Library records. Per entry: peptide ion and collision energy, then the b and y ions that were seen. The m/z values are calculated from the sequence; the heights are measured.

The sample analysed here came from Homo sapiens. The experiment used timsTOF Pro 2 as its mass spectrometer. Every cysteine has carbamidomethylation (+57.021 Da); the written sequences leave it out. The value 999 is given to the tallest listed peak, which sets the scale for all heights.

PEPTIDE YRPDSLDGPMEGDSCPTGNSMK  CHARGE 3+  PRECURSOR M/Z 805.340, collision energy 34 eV
320.172  200 = b2
365.185  392 = y3
447.694  435 = y8++
452.712  627 = b8++
479.228  270 = y4
532.251  470 = b4
536.250  384 = y5
566.758  835 = b10++
619.283  431 = b5
631.280  639 = b11++
637.297  223 = y6
641.756  999 = y12++
732.367  450 = b6
734.350  474 = y7
755.802  568 = y14++
760.820  639 = b14++
840.835  654 = b15++
841.826  662 = y16++
847.394  544 = b7
904.416  337 = b8
1001.469  466 = b9
1153.461  329 = y11
1261.552  259 = b11
1682.646  251 = y16

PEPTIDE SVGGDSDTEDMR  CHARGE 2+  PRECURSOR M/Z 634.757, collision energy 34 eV
503.210  918 = b6
651.277  653 = y5
766.304  497 = y6
853.336  364 = y7
968.363  838 = y8
1025.384  329 = y9
1082.406  999 = y10

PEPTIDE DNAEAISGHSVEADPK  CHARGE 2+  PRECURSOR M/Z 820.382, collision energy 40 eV
244.166  999 = y2
359.193  328 = y3
430.157  571 = b4
430.230  418 = y4
501.194  380 = b5
559.272  314 = y5
614.278  156 = b6
701.310  248 = b7
895.390  235 = b9
939.453  330 = y9
982.422  137 = b10
1026.485  278 = y10
1081.491  256 = b11
1139.569  217 = y11
1210.606  399 = y12
1281.571  230 = b13
1396.598  312 = b14

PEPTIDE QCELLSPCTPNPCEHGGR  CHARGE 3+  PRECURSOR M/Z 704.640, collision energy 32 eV
232.140  217 = y2
289.096  338 = b2
358.151  227 = y6++
406.677  355 = y7++
418.139  348 = b3
426.221  323 = y4
512.225  666 = y9++
531.223  413 = b4
555.263  299 = y5
562.749  577 = y10++
642.764  292 = y11++
644.307  695 = b5
691.290  999 = y12++
715.294  109 = y6
731.339  256 = b6
734.806  627 = y13++
791.348  796 = y14++
812.347  531 = y7
847.891  439 = y15++
912.412  456 = y16++
926.390  644 = y8
988.423  195 = b8
992.427  338 = y17++
1023.443  528 = y9
1089.470  133 = b9
1124.490  200 = y10
1300.566  133 = b11

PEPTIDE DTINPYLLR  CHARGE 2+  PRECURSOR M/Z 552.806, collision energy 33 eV
217.082  570 = b2
288.203  387 = y2
401.287  619 = y3
564.350  348 = y4
661.403  696 = y5
775.446  999 = y6
888.530  220 = y7
989.578  72 = y8

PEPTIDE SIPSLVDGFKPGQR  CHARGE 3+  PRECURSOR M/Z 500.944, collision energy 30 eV
298.176  324 = b3
360.199  326 = y3
457.252  542 = y4
558.812  339 = y10++
585.347  345 = y5
602.328  347 = y11++
650.854  999 = y12++
789.437  264 = y7
904.464  253 = y8
1003.532  123 = y9
1116.616  197 = y10
1203.648  233 = y11

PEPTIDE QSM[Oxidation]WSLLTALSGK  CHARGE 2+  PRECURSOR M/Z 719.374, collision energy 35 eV
291.166  680 = y3
475.287  855 = y5
549.213  608 = b4
576.335  999 = y6
689.419  608 = y7
802.503  349 = y8
889.535  187 = y9
1075.615  662 = y10

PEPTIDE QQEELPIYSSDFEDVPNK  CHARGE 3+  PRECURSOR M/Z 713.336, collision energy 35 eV
257.124  216 = b2
261.156  42 = y2
358.208  699 = y3
386.167  224 = b3
424.711  269 = y7++
457.277  284 = y4
482.225  387 = y8++
515.210  265 = b4
572.304  290 = y5
628.294  999 = b5
650.788  298 = y11++
701.346  560 = y6
725.346  172 = b6
755.857  199 = y13++
812.399  245 = y14++
838.430  454 = b7
848.415  301 = y7
963.442  338 = y8
1001.494  104 = b8
1050.474  491 = y9
1088.526  280 = b9
1137.506  122 = y10
1300.569  244 = y11

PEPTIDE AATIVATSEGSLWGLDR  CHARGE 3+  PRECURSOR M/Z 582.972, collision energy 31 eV
244.129  297 = b3
357.213  184 = b4
403.230  223 = y3
456.282  303 = b5
460.251  386 = y4
610.799  297 = y11++
628.366  260 = b7
646.318  264 = y12++
646.331  999 = y5
759.415  165 = y6
846.447  481 = y7
901.463  204 = b10
903.468  293 = y8
988.495  262 = b11
1032.511  244 = y9
1101.579  19 = b12
1119.543  99 = y10
1291.628  204 = y12

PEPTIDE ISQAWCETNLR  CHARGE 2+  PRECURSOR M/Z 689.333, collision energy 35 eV
400.219  999 = b4
503.294  387 = y4
586.298  397 = b5
632.336  529 = y5
792.367  925 = y6
978.446  617 = y7
1049.483  485 = y8
1177.542  387 = y9
1264.574  377 = y10

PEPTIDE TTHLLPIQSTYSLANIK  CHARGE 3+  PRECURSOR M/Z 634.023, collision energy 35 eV
323.200  329 = y6++
332.195  352 = b6++
340.162  316 = b3
374.240  325 = y3
445.277  259 = y4
452.766  388 = b8++
453.246  416 = b4
455.256  185 = y8++
496.282  316 = b9++
558.361  299 = y5
566.330  702 = b5
619.343  399 = y11++
645.393  999 = y6
663.382  430 = b6
776.466  571 = b7
808.456  359 = y7
904.525  174 = b8
909.504  197 = y8
991.557  134 = b9
996.536  206 = y9
1092.605  284 = b10
1124.595  121 = y10

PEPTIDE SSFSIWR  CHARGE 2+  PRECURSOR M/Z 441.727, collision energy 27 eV
361.198  299 = y2
409.172  229 = b4
474.282  497 = y3
561.314  813 = y4
708.383  999 = y5
795.415  275 = y6

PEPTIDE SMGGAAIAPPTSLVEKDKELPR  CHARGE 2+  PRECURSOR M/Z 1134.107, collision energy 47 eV
272.172  999 = y2
475.197  729 = b6
588.281  668 = b7
642.393  781 = y5
659.318  819 = b8
756.371  383 = b9